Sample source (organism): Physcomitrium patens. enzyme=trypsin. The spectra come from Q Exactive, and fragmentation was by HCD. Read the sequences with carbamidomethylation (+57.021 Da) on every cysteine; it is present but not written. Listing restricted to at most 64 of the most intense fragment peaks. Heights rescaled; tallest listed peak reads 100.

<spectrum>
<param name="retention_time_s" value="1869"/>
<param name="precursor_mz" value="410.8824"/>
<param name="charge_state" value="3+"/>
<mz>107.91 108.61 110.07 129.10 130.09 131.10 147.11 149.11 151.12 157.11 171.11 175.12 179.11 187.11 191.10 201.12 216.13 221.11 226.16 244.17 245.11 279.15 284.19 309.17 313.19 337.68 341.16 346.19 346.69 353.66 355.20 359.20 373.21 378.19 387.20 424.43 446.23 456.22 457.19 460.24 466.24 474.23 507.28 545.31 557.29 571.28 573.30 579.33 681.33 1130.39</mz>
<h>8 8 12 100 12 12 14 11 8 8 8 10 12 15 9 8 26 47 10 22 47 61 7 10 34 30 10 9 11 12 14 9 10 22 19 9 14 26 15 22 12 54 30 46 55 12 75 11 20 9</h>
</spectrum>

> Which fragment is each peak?
187.11  y3++
201.12  int. VT
216.13  int. SK
226.16  int. KP
245.11  y2
279.15  y5++
313.19  int. PSK
337.68  b6++
359.20  a3
373.21  y3
387.20  b3
446.23  a4
456.22  b4-H2O
460.24  y4
474.23  b4
545.31  a5
557.29  y5
573.30  b5

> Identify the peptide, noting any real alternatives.
RTESVTPSKPE, very high, 99%

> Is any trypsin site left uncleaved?
1, after R1.

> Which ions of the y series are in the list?
y2, y3, y4 and y5.

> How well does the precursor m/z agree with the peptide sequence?
Calculated m/z 410.8823 implies an error of +0.2 ppm.

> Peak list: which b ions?
b3, b4, b5 and b6.